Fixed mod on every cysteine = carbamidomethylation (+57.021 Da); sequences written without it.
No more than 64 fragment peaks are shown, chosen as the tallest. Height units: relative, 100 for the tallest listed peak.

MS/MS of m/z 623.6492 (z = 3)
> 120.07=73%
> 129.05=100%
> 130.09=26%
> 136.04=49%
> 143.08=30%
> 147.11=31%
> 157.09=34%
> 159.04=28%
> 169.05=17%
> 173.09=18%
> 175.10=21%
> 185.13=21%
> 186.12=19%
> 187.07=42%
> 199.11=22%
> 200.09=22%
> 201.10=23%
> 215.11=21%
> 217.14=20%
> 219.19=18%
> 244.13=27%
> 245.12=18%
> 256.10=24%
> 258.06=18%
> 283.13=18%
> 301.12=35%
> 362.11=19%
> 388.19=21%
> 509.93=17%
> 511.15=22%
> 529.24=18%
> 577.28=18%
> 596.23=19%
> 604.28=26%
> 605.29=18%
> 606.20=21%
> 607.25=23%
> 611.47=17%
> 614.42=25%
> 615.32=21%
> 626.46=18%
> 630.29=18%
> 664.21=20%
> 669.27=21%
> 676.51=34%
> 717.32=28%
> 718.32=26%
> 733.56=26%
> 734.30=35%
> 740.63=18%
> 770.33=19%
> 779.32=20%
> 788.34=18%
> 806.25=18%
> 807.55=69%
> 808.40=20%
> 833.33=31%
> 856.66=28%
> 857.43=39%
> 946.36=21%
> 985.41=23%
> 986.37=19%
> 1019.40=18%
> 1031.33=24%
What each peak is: y1 +K 147.11, y3 +PG 301.12, y4 +S 388.19, y6 +LY 664.21, y7 +D 779.32, y12++ 676.51, y13++ +D 734.30, y14++ +F 807.55, b2 +GV 157.09, b3 +V 256.10, y2-NH3 187.07, y3-H2O 283.13, y9-NH3 1019.40, a2 or y1-H2O 129.05, b8 or b15++ 833.33, imm F 120.07, imm Y 136.04
Best hit: GVVFDVSEEKDLYSPGK (99%)
Modified residues: none
Elemental formula: C84H129N19O29
Theoretical neutral mass: 1867.9204 Da
Error: +2.9 ppm
Explained intensity: 39%
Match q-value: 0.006
From protein: Cytochrome b5 heme-binding domain-containing protein (A0A913WSQ5)
Protein positions: 72-88
Measured neutral mass: 1867.926 Da

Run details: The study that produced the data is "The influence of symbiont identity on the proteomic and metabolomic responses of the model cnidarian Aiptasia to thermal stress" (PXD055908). Sample source (organism): Exaiptasia diaphana. Sample details: material: host tissue fraction (symbionts removed). The proteins were cleaved with trypsin. Acquisition details: instrument Orbitrap Fusion Lumos, fragmentation HCD. Fragments were measured at unit resolution, so match them within 0.5 m/z.